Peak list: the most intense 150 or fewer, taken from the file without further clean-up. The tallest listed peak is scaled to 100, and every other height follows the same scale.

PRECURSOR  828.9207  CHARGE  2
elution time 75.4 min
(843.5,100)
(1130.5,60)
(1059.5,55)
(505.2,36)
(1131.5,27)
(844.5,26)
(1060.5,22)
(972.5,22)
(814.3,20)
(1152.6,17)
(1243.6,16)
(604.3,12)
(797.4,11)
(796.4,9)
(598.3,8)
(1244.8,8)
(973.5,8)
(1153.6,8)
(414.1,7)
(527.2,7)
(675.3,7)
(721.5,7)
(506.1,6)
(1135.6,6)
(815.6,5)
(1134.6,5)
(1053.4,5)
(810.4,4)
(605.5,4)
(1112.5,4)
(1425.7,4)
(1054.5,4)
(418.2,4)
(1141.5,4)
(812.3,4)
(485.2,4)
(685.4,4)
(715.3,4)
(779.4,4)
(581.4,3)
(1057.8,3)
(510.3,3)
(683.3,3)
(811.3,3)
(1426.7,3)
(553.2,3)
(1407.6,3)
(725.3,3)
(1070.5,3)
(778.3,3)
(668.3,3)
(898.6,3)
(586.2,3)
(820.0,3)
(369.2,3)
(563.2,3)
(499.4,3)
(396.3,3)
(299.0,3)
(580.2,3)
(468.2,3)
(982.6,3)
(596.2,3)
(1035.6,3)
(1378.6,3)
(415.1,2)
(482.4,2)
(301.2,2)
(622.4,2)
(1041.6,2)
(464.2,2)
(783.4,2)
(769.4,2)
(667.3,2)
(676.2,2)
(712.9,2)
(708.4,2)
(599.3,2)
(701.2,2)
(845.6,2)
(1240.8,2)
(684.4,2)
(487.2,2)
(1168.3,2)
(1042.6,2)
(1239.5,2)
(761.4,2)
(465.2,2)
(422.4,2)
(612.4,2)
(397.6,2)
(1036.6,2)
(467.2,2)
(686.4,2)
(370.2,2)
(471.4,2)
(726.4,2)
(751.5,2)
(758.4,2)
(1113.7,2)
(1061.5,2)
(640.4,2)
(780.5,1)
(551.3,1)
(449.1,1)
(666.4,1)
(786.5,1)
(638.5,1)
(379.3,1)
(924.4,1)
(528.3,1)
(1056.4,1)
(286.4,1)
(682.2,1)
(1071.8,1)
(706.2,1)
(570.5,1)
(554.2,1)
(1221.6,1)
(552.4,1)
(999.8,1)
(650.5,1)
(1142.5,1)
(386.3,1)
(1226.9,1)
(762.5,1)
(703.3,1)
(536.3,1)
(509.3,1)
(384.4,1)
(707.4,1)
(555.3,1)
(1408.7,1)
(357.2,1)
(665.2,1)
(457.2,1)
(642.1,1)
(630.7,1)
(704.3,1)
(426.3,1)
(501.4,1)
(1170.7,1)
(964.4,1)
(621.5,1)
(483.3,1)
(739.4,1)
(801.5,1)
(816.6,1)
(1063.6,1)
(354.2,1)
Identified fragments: [(418.2, "y3 +WGR"), (505.2, "y4 +S"), (604.3, "y5 +V"), (675.3, "y6 +A"), (843.5, "y8 +PA"), (972.5, "y9 +E"), (1059.5, "y10 +S"), (1130.5, "y11 +A"), (1243.6, "y12 +I"), (622.4, "y12(2+)"), (414.1, "b4"), (527.2, "b5 +I"), (598.3, "b6 +A"), (685.4, "b7 +S"), (814.3, "b8 +E"), (1053.4, "b11 +PAA"), (1152.6, "b12 +V"), (1425.7, "b14 +SW"), (586.2, "y5-H2O"), (1041.6, "y10-H2O"), (1112.5, "y11-H2O"), (510.3, "b5-NH3"), (580.2, "b6-H2O"), (581.4, "b6-NH3"), (667.3, "b7-H2O"), (668.3, "b7-NH3"), (796.4, "b8-H2O"), (797.4, "b8-NH3"), (1035.6, "b11-H2O"), (1134.6, "b12-H2O"), (1135.6, "b12-NH3"), (1407.6, "b14-H2O"), (415.1, "b4+i"), (506.1, "y4+i"), (528.3, "b5+i"), (599.3, "b6+i"), (605.5, "y5+i"), (676.2, "y6+i"), (686.4, "b7+i"), (844.5, "y8+i"), (973.5, "y9+i"), (1042.6, "y10-H2O+i"), (1054.5, "b11+i"), (1060.5, "y10+i"), (1131.5, "y11+i"), (1153.6, "b12+i"), (1426.7, "b14+i")]
Potential peptides:
  LDGQIASEPAAVSWGR (confident)
Modifications: none
Formula: C72H113N21O24
Monoisotopic mass: 1655.8267 Da
Error: +0.1 ppm
Share of listed intensity explained: 73%
Bond coverage: 10 of 15
Taxon: Thermaerobacillus caldiproteolyticus
Residues whose order the peaks leave open: L1-Q4, P9-A10, G15-R16

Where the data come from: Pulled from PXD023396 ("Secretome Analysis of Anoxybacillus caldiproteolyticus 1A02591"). Sample from Thermaerobacillus caldiproteolyticus. Experimental condition: strain: 1A02591; material: culture supernatant (secretome); medium: casein medium (0.3% casein, 0.2% yeast extract, artificial seawater, pH 7.5); time: 12 h growth at 55°C; extract: TCA/acetone precipitated proteins, trypsin digest; genome: JAEILW000000000. Protein digestion was performed with trypsin. Instrument and fragmentation method: LTQ Orbitrap Elite, CID. Fragment m/z values are accurate only to about 0.5.